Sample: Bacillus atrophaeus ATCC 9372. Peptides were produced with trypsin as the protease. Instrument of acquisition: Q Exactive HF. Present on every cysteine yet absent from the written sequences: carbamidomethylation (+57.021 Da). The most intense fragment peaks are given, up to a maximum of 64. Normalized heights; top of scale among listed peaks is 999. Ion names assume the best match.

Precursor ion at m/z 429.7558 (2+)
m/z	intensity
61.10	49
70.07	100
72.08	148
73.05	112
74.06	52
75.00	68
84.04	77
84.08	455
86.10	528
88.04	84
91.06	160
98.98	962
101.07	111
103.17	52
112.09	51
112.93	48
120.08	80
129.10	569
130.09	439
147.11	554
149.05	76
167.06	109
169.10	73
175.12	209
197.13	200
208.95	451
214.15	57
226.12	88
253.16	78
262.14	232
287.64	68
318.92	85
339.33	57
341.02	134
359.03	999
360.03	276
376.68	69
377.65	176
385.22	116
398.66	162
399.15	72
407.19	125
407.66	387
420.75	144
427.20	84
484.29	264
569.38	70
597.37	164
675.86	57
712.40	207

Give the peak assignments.
* 147.11 = y1
* 262.14 = y2
* 385.22 = b3
* 484.29 = b4
* 597.37 = b5
* 712.40 = b6
* 129.10 = y1-H2O
* 130.09 = y1-NH3
* 253.16 = b2-NH3
* 569.38 = a5
* 420.75 = precursor-H2O++
* 72.08 = Imm-V
* 84.08 = Imm-K-NH3
* 86.10 = Imm-L/I
* 88.04 = Imm-D
* 112.09 = Imm-R-NH3

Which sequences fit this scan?
- IRDVIDK (fairly high)

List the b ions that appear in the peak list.
b3, b4, b5 and b6.